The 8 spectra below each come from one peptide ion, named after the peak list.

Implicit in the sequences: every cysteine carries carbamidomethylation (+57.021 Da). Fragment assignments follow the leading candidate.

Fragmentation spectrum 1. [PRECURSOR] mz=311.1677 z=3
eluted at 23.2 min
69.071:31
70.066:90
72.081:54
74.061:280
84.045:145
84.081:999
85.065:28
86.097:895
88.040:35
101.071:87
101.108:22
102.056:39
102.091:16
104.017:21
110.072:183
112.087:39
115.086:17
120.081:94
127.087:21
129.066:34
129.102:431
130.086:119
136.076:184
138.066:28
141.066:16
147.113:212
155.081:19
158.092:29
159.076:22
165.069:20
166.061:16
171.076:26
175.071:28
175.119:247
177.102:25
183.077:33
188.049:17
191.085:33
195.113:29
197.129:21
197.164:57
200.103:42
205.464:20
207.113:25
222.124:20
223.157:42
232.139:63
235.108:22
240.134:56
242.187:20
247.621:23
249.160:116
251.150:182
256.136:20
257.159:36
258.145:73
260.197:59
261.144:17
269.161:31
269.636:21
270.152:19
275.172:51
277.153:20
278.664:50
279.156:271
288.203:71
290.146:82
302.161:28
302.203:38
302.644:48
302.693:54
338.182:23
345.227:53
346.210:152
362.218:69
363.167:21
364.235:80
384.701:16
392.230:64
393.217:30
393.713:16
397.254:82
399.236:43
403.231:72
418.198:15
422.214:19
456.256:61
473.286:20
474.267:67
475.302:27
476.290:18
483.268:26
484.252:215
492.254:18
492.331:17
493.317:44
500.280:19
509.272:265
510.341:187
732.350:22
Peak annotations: 74.061 (y1++); 84.045 (imm. E-H2O); 84.081 (imm. K-NH3); 101.071 (imm. Q); 101.108 (imm. K); 102.056 (imm. E); 129.102 (y1-H2O); 130.086 (y1-NH3); 147.113 (y1); 257.159 (y2-H2O); 258.145 (y2-NH3); 275.172 (y2); 302.161 (y5++); 403.231 (y3); 422.214 (y7-NH3++); 456.256 (y4-H2O); 474.267 (y4); 732.350 (y6)
Ranked matches:
#1 AKEEAQQK	probable, 90%
Elemental formula: C38H66N12O15; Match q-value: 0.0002

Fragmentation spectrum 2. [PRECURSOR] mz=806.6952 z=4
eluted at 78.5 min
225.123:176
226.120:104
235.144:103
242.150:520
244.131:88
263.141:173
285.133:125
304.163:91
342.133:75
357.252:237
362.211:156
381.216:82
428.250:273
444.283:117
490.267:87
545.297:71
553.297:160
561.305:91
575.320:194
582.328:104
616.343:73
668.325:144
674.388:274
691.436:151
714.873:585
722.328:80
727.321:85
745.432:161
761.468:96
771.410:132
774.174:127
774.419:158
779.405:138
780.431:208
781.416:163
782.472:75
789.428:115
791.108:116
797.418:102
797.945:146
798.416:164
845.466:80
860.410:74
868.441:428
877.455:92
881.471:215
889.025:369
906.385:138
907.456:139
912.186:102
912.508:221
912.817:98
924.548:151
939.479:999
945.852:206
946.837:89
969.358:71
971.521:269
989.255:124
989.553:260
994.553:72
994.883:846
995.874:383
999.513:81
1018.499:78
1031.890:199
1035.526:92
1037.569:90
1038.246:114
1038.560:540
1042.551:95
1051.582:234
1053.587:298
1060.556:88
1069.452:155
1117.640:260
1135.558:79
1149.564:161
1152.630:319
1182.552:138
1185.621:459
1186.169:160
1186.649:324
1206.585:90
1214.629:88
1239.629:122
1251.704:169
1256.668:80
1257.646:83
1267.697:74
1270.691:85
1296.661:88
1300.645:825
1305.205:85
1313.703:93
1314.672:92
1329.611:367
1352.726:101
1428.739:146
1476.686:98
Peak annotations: 225.123 (b2-NH3); 242.150 (b2); 357.252 (y3); 444.283 (y4); 490.267 (b4); 745.432 (y20+++); 761.468 (y13++); 782.472 (y7); 791.108 (y21+++); 845.466 (y22+++); 889.025 (y16++); 912.186 (y24+++); 924.548 (y17++); 945.852 (y25+++); 994.883 (y26+++); 1037.569 (y27+++); 1053.587 (y19++); 1117.640 (y20++); 1186.169 (y21++); 1267.697 (y22++)
Ranked matches:
#1 IQFTSLYHKEEAPASPLRPLYPQISPLK	confident, 99%
Elemental formula: C151H235N37O41; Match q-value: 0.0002

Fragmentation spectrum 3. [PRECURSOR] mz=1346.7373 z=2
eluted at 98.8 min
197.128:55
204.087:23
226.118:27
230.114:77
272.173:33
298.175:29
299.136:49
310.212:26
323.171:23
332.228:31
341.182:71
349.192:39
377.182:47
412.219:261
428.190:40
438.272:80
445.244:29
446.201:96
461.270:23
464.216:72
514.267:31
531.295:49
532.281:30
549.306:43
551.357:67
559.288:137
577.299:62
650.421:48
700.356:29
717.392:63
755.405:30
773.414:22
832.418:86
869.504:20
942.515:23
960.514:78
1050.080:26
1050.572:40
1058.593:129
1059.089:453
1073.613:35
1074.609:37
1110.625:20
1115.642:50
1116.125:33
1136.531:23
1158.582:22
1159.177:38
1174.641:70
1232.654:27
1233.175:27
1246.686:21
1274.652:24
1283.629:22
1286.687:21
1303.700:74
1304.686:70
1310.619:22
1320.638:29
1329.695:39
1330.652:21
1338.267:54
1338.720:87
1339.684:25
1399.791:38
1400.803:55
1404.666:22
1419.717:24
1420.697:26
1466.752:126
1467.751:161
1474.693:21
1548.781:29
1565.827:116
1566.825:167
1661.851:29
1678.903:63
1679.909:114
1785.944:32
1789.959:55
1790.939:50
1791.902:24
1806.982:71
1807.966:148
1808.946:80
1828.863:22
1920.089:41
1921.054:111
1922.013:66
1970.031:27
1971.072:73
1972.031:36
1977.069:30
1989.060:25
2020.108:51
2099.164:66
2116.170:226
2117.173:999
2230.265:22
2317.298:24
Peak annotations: 230.114 (b3); 298.175 (SIP internal); 310.212 (IPV internal); 332.228 (y3); 377.182 (b4); 438.272 (PVIQ internal); 445.244 (FSIP internal); 446.201 (b5-H2O); 461.270 (y4); 464.216 (b5); 549.306 (a6); 551.357 (PVIQI internal); 559.288 (b6-H2O); 577.299 (b6); 650.421 (PVIQIV internal); 700.356 (y6-NH3); 717.392 (y6); 755.405 (b8-H2O); 773.414 (b8); 832.418 (y7); 942.515 (y8-H2O); 960.514 (y8); 1050.080 (y18-NH3++); 1050.572 (y18-NH3++ isotope); 1058.593 (y18++); 1110.625 (b11-NH3); 1174.641 (y10); 1303.700 (y11); 1466.752 (y12); 1467.751 (y12 isotope); 1548.781 (y13-NH3); 1565.827 (y13); 1566.825 (y13 isotope); 1678.903 (y14); 1679.909 (y14 isotope); 1789.959 (y15-NH3); 1806.982 (y15); 2099.164 (y18-NH3); 2116.170 (y18)
Ranked matches:
#1 TGAFSIPVIQIVYETLKDQQEGKK	confident, 99%
Elemental formula: C122H198N30O38; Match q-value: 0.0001

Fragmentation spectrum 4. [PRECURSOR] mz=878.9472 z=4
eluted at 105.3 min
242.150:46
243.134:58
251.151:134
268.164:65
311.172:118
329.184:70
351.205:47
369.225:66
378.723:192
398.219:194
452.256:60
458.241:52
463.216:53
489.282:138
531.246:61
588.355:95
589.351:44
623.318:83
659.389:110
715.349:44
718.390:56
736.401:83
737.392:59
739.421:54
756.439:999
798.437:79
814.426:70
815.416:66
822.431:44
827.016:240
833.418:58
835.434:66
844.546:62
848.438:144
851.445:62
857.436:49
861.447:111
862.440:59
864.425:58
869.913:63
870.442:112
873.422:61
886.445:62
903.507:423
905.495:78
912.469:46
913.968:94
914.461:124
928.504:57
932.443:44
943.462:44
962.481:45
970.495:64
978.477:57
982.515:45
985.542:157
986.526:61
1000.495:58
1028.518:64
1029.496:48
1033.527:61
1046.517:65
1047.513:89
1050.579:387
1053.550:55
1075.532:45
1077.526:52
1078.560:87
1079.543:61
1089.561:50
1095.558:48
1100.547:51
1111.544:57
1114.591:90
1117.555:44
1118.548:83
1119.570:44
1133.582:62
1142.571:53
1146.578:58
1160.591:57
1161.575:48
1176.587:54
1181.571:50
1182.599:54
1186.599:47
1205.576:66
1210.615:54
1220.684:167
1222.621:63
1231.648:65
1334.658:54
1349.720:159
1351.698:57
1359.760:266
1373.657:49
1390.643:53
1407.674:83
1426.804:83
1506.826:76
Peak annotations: 268.164 (GPI internal); 311.172 (b3-H2O); 329.184 (b3); 378.723 (y7++); 452.256 (y8++); 458.241 (b4-H2O); 489.282 (y4); 588.355 (y5); 623.318 (b5); 659.389 (y6); 718.390 (b6-H2O); 736.401 (b6); 739.421 (y7-NH3); 756.439 (y7); 833.418 (b7-NH3); 903.507 (y8); 1033.527 (y9-NH3); 1050.579 (y9); 1053.550 (y19++); 1220.684 (y11); 1349.720 (y12); 1390.643 (b12-NH3); 1407.674 (b12)
Ranked matches:
#1 NLTFFINDEQQGPIAFDNVEGLFFPAVSLNR	probable, 90%
Elemental formula: C162H238N40O48; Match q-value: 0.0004

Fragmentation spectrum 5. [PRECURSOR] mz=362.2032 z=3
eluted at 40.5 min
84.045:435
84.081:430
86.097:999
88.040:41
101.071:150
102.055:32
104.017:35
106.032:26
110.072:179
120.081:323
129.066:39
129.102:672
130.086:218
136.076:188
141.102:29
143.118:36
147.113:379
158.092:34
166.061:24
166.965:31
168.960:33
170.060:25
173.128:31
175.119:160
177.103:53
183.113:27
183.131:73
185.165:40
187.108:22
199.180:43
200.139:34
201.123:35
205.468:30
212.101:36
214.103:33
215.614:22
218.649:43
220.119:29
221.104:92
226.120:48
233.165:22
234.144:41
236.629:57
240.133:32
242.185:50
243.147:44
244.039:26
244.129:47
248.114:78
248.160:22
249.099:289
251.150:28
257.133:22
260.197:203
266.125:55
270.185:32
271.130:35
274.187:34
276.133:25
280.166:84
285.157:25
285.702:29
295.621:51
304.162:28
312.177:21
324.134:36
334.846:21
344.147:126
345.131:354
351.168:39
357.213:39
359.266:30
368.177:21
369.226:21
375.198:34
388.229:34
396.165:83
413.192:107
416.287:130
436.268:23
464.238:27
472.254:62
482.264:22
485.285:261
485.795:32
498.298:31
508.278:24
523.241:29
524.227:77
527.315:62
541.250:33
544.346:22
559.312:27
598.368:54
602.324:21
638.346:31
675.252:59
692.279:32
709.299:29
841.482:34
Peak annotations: 84.045 (imm. Q-NH3); 84.081 (imm. K-NH3); 86.097 (imm. L/I); 101.071 (a1); 110.072 (imm. H); 120.081 (imm. F); 129.102 (y1-H2O); 130.086 (y1-NH3); 147.113 (y1); 242.185 (y2-H2O); 248.114 (b2-H2O); 249.099 (b2-NH3); 260.197 (y2); 266.125 (b2); 271.130 (b4++); 276.133 (FQ internal); 285.157 (QGV internal); 359.266 (y3); 396.165 (b3-NH3); 413.192 (b3); 416.287 (y4); 523.241 (b4-H2O); 524.227 (b4-NH3); 527.315 (y5-NH3); 541.250 (b4); 544.346 (y5); 709.299 (b6-NH3)
Ranked matches:
#1 QHFQQGVIK	confident, 99%
Elemental formula: C49H77N15O13; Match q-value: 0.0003

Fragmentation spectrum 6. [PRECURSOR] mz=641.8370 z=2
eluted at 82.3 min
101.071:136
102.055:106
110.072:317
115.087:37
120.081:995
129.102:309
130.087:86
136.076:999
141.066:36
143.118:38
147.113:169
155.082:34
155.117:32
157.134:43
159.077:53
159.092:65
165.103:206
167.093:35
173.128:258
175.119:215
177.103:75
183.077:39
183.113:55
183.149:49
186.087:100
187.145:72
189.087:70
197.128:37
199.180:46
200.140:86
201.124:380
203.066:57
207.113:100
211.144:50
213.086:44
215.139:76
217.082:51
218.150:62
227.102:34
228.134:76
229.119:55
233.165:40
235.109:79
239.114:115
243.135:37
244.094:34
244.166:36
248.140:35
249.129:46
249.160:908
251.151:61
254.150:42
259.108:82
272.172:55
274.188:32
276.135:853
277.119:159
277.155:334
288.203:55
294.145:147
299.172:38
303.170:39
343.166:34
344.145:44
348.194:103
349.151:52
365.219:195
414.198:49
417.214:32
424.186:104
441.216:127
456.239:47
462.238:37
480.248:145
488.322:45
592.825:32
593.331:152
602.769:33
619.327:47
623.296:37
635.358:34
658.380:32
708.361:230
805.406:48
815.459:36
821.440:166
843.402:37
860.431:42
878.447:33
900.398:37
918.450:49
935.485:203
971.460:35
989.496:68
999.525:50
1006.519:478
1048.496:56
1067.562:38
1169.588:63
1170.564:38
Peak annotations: 120.081 (imm. F); 129.102 (y1-H2O); 130.087 (y1-NH3); 136.076 (imm. Y); 147.113 (y1); 186.087 (AN internal); 200.140 (y2-H2O); 201.124 (y2-NH3); 207.113 (YA-CO internal); 218.150 (y2); 228.134 (NL internal); 229.119 (LD internal); 235.109 (YA internal); 249.160 (a2); 277.155 (b2); 299.172 (ANL internal); 344.145 (DLD internal); 348.194 (b3); 349.151 (YAN internal); 365.219 (y3); 414.198 (ANLD internal); 462.238 (b4); 480.248 (y4); 593.331 (y5); 708.361 (y6); 821.440 (y7); 918.450 (b8); 935.485 (y8); 989.496 (y9-NH3); 1006.519 (y9); 1048.496 (b9-NH3); 1169.588 (y10)
Ranked matches:
#1 LYANLDLDFAK	confident, 99%
Elemental formula: C60H91N13O18; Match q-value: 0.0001

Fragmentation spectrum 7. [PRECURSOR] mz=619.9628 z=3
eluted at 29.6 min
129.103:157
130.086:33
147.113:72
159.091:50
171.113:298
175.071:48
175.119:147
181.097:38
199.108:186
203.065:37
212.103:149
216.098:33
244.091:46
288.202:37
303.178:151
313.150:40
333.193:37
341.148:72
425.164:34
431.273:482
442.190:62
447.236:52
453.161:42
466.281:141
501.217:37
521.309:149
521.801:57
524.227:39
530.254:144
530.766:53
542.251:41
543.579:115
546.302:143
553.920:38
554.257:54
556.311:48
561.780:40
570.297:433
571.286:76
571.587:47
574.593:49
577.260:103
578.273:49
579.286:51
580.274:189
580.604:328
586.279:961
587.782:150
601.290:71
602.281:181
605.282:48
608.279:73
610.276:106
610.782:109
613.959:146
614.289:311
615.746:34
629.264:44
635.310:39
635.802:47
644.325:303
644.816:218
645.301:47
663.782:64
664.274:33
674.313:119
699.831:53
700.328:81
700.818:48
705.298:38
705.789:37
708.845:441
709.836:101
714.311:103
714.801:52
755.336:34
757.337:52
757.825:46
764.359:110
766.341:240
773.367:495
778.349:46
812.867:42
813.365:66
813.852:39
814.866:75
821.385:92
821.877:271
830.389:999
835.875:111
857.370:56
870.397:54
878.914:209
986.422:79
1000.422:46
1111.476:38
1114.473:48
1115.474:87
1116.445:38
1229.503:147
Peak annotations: 129.103 (y1-H2O); 130.086 (y1-NH3); 147.113 (y1); 171.113 (a2); 181.097 (b2-H2O); 199.108 (b2); 212.103 (PN internal); 216.098 (NE-CO internal); 244.091 (NE internal); 313.150 (b3); 341.148 (PNE internal); 425.164 (b4-NH3); 431.273 (y3); 442.190 (b4); 546.302 (y4); 586.279 (y14+++); 587.782 (y9++); 613.959 (precursor-H2O+++); 614.289 (precursor-NH3+++); 644.325 (y10++); 700.328 (y11-NH3++); 705.298 (b12-H2O++); 705.789 (b12-NH3++); 708.845 (y11++); 714.311 (b12++); 764.359 (y12-H2O++); 773.367 (y12++); 821.385 (y13-H2O++); 821.877 (y13-NH3++); 830.389 (y13++); 870.397 (y14-NH3++); 878.914 (y14++)
Ranked matches:
#1 TPNEEIDRQNDDQRK	confident, 99%
Elemental formula: C73H120N26O31; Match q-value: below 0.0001

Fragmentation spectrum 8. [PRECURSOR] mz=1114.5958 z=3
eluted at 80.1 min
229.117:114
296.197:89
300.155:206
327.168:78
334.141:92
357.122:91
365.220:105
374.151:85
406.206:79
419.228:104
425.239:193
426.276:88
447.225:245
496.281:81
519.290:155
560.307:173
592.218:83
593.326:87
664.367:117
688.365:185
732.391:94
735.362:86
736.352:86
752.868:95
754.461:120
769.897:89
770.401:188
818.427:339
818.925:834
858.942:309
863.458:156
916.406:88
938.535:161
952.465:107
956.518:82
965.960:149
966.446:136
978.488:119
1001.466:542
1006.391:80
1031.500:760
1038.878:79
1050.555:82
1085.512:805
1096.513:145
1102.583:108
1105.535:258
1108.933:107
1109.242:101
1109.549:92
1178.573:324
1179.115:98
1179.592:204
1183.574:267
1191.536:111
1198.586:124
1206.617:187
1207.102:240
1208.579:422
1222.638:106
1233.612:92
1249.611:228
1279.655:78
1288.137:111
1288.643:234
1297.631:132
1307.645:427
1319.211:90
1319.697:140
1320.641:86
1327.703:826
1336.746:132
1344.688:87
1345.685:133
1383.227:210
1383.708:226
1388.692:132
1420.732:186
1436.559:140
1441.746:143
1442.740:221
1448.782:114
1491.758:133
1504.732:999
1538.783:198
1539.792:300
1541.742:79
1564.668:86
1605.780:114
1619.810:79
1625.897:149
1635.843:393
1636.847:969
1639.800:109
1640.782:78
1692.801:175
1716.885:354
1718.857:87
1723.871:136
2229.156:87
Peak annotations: 229.117 (b2); 300.155 (b3); 334.141 (DAF internal); 406.206 (y4); 419.228 (a4); 447.225 (b4); 519.290 (y5); 560.307 (b5); 688.365 (b6); 735.362 (y7); 858.942 (y16++); 863.458 (y8); 978.488 (y9); 1108.933 (precursor-NH3+++); 1179.115 (y22++); 1191.536 (y11-NH3); 1208.579 (y11); 1222.638 (y23++); 1307.645 (y12); 1319.211 (y25-NH3++); 1327.703 (y25++); 1383.227 (y26-NH3++); 1420.732 (y13); 1491.758 (y14); 1619.810 (y15); 1625.897 (b15); 1716.885 (y16); 2229.156 (y21)
Ranked matches:
#1 LDAFLQPLSKPLSSQPQAIVTEDKTDISSGR	confident, 99%
Elemental formula: C146H241N39O50; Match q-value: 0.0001

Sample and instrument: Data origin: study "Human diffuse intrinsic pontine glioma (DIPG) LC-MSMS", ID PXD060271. Sample species: Homo sapiens. The study examines how H3.3K27M oncohistones drive CREB5/ID1 expression to sustain stem-like states in diffuse intrinsic pontine glioma (DIPG) cells, and how CREB5 works with the chromatin remodeler BRG1. This dataset is an anti-Flag immunoprecipitation mass spectrometry experiment in DIPG cells, comparing a Flag-tagged bait with an empty vector control. The sample: material: cells; extract: anti-Flag immunoprecipitation. The digest was prepared with trypsin. Spectra were acquired by HCD fragmentation; the instrument was Q Exactive HF.